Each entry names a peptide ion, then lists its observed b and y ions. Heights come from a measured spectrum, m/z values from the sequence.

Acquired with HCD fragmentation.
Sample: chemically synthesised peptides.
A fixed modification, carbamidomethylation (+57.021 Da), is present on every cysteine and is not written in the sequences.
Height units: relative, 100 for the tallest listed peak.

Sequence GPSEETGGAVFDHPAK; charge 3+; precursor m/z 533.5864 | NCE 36
(147.113 25) <y1>, (155.081 31) <b2>, (218.150 14) <y2>, (226.634 5) <y4 2+>, (242.114 15) <b3>
(315.203 90) <y3>, (357.682 10) <y6 2+>, (371.156 6) <b4>, (407.216 6) <y7 2+>, (452.262 43) <y4>
(471.246 11) <y9 2+>, (499.756 6) <y10 2+>, (550.280 5) <y11 2+>, (567.289 30) <y5>, (601.246 1) <b6>
(614.801 1) <y12 2+>, (658.268 4) <b7>, (714.357 100) <y6>, (786.326 9) <b9>, (813.425 37) <y7>
(884.462 9) <y8>, (941.484 13) <y9>, (998.505 27) <y10>, (1099.553 13) <y11>, (1228.596 4) <y12>

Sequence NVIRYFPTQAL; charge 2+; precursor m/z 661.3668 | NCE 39
(132.102 47) <y1>, (203.139 32) <y2>, (214.119 40) <b2>, (323.687 5) <b5 2+>, (327.203 7) <b3>
(331.198 5) <y3>, (397.221 4) <b6 2+>, (432.245 2) <y4>, (445.748 3) <b7 2+>, (483.304 42) <b4>
(496.272 2) <b8 2+>, (529.298 8) <y5>, (604.345 1) <y10 2+>, (646.367 41) <b5>, (793.436 100) <b6>
(890.488 2) <b7>, (991.536 24) <b8>, (995.531 7) <y8>, (1108.615 13) <y9>, (1119.595 13) <b9>
(1190.632 2) <b10>

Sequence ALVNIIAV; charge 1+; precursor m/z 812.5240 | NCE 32
(185.128 52) <b2>, (189.123 3) <y2>, (284.197 34) <b3>, (302.207 4) <y3>, (398.240 100) <b4>
(511.324 75) <b5>, (624.408 7) <b6>, (695.445 3) <b7>

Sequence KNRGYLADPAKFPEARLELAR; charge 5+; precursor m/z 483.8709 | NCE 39
(175.119 30) <y1>, (246.156 3) <y2>, (310.169 3) <b5 2+>, (352.205 9) <y9 3+>, (359.240 9) <y3>
(366.711 5) <b6 2+>, (379.238 2) <y6 2+>, (399.246 1) <b3>, (402.230 8) <b7 2+>, (414.756 44) <y7 2+>
(459.743 24) <b8 2+>, (479.277 15) <y8 2+>, (488.283 5) <y4>, (499.956 3) <y13 3+>, (508.270 3) <b9 2+>
(527.804 100) <y9 2+>, (543.788 2) <b10 2+>, (601.338 49) <y10 2+>, (619.331 6) <b5>, (665.385 25) <y11 2+>
(700.904 18) <y12 2+>, (732.415 3) <b6>, (749.430 4) <y13 2+>, (803.452 5) <b7>, (806.944 1) <y14 2+>
(918.479 15) <b8>, (1086.569 1) <b10>

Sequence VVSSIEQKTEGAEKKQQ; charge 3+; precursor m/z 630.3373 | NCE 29
(147.076 3) <y1>, (199.144 25) <b2>, (266.166 1) <y4 2+>, (275.135 3) <y2>, (286.176 3) <b3>
(330.687 1) <y5 2+>, (366.206 1) <y6 2+>, (373.208 1) <b4>, (394.717 3) <y7 2+>, (403.230 4) <y3>
(459.238 1) <y8 2+>, (486.292 1) <b5>, (509.762 1) <y9 2+>, (531.325 3) <y4>, (573.809 3) <y10 2+>
(615.322 1) <b12 2+>, (615.335 1) <b6>, (637.839 4) <y11 2+>, (660.367 2) <y5>, (702.360 12) <y12 2+>
(731.405 1) <y6>, (758.902 8) <y13 2+>, (788.426 5) <y7>, (802.418 13) <y14 2+>, (807.938 1) <b15 2+>
(845.934 100) <y15 2+>, (871.968 1) <b16 2+>, (895.468 10) <y16 2+>, (917.469 2) <y8>, (1018.516 4) <y9>
(1101.579 1) <b10>, (1146.611 2) <y10>, (1274.670 1) <y11>, (1403.713 1) <y12>